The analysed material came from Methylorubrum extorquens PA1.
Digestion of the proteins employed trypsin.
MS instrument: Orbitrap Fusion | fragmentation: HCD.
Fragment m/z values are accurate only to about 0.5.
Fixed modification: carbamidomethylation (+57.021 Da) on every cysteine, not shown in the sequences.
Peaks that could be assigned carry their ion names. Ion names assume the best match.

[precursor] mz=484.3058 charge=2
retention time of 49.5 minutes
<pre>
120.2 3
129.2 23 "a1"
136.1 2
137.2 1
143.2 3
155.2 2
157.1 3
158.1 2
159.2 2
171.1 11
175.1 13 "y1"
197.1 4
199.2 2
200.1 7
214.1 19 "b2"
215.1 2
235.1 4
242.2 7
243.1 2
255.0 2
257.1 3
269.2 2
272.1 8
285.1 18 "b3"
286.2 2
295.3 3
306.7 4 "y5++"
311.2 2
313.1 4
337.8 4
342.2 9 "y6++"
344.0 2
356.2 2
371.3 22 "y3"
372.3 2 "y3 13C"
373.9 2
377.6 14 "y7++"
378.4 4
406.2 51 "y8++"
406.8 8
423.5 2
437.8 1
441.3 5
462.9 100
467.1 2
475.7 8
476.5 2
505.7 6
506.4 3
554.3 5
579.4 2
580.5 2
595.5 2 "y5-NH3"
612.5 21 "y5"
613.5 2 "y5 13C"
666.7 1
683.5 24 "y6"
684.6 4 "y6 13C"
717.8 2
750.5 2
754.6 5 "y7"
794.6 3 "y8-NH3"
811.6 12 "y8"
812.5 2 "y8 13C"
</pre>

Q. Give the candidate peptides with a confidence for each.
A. (carb)-LGAAKLPVR
Match confidence: good